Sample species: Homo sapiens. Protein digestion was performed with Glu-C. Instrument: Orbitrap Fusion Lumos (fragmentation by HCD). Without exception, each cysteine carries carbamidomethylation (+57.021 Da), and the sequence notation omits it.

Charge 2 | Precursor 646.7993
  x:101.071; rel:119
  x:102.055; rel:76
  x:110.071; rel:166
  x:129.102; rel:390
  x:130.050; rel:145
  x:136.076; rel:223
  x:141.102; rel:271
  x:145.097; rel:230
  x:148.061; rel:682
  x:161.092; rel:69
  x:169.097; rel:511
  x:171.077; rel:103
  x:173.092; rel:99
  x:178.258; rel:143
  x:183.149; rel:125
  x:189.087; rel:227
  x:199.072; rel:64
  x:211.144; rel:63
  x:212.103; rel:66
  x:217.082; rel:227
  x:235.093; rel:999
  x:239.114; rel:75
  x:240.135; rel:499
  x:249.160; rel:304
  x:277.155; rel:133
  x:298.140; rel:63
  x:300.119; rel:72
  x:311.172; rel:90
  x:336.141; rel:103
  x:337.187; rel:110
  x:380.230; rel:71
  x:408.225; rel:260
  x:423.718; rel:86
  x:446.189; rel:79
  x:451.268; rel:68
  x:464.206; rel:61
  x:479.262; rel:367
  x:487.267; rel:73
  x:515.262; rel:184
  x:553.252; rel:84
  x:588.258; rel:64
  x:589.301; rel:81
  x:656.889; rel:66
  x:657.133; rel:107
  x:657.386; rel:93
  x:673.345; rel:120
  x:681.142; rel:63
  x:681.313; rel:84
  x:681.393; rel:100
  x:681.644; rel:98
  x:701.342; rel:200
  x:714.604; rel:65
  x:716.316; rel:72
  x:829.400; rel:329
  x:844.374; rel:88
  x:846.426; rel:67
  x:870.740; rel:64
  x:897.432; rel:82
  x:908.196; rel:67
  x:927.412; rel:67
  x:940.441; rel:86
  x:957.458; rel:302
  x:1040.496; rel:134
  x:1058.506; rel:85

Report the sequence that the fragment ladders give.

Neutral mass 1291.584 Da (precursor m/z 646.7993, 2+).

For the y series, read from the C-terminus and start from water plus a proton (19.018):
y1 148.061: +129.043 = E
y2 235.093: +87.032 = S
y3 336.141: +101.048 = T
From the last y ion up to MH+: 956.45 = an unread stretch

The b series goes from the N-terminus, and its starting value is a proton (1.007):
b2 277.155: +276.148 = tentatively L/I + Y, order unknown
b4 515.262: +238.107 = tentatively H + T, order unknown
b5 701.342: +186.080 = W
b6 829.400: +128.058 = Q
b7 957.458: +128.058 = Q
b8 1058.506: +101.048 = T
MH+ - H2O - last b ion: 216.07 = tentatively D + T, or E + S, order unknown

Partial sequence: [gap 276.148][gap 238.107]WQQTSE.

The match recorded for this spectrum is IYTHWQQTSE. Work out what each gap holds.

IY weighs 276.147, for the gap of 276.148.
TH weighs 238.107, for the gap of 238.107.
Total: 1291.583 Da calculated, 1291.584 Da from the precursor.

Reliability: very high, 99%
Identified fragments: 101.071 = imm Q; 102.055 = imm E; 110.071 = imm H; 130.050 = y1-H2O; 136.076 = imm Y; 148.061 = y1; 161.092 = int TS-CO; 171.077 = int TS-H2O; 189.087 = int TS; 217.082 = y2-H2O; 235.093 = y2; 239.114 = int TH; 249.160 = a2; 277.155 = b2; 336.141 = y3; 446.189 = y4-H2O; 487.267 = a4; 515.262 = b4; 553.252 = int THWQ; 588.258 = int YTHW; 673.345 = a5; 701.342 = b5; 829.400 = b6; 940.441 = b7-NH3; 957.458 = b7; 1040.496 = b8-H2O; 1058.506 = b8